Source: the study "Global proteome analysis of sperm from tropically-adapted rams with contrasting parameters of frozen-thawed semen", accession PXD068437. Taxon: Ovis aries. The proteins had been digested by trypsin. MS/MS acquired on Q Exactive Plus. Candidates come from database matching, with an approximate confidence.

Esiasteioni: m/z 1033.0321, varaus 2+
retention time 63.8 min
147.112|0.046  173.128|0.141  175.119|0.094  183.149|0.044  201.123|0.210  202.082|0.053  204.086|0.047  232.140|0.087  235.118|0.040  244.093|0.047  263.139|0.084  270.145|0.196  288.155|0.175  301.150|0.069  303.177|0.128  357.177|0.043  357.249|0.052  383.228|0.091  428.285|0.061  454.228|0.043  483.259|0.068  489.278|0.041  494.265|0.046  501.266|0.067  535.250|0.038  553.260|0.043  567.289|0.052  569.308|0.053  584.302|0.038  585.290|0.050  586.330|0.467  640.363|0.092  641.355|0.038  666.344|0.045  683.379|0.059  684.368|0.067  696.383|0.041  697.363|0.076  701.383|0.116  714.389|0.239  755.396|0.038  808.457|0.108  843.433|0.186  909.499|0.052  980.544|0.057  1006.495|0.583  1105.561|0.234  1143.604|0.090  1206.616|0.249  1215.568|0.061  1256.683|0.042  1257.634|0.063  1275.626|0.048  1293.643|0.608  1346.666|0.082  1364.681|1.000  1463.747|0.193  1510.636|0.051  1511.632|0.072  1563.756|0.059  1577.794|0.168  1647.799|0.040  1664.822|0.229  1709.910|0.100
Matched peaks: [(175.119, "y1 +R"), (232.140, "y2 +G"), (303.177, "y3 +A"), (489.278, "y5 +SV"), (586.330, "y6 +P"), (714.389, "y7 +Q"), (843.433, "y8 +E"), (1006.495, "y9 +Y"), (1105.561, "y10 +V"), (1206.616, "y11 +T"), (1293.643, "y12 +S"), (1364.681, "y13 +A"), (1463.747, "y14 +V"), (1577.794, "y15 +N"), (1664.822, "y16 +S"), (201.123, "b2 +SL"), (288.155, "b3 +S"), (701.383, "b7"), (569.308, "y6-NH3"), (696.383, "y7-H2O"), (697.363, "y7-NH3"), (1275.626, "y12-H2O"), (1346.666, "y13-H2O"), (1647.799, "y16-NH3"), (270.145, "b3-H2O"), (383.228, "b4-H2O"), (584.302, "b6-H2O"), (585.290, "b6-NH3"), (755.396, "b8-NH3"), (173.128, "a2"), (202.082, "int(SN)"), (263.139, "int(VY)"), (301.150, "int(SNV)")]
Putative peptide: SLSLSNVASTVYEQPSVAGR
Confidence: very strong
Elemental formula: C88H145N25O32
Theoretical neutral mass: 2064.0487 Da
Organism: Ovis aries
Neutral mass: 2064.050 Da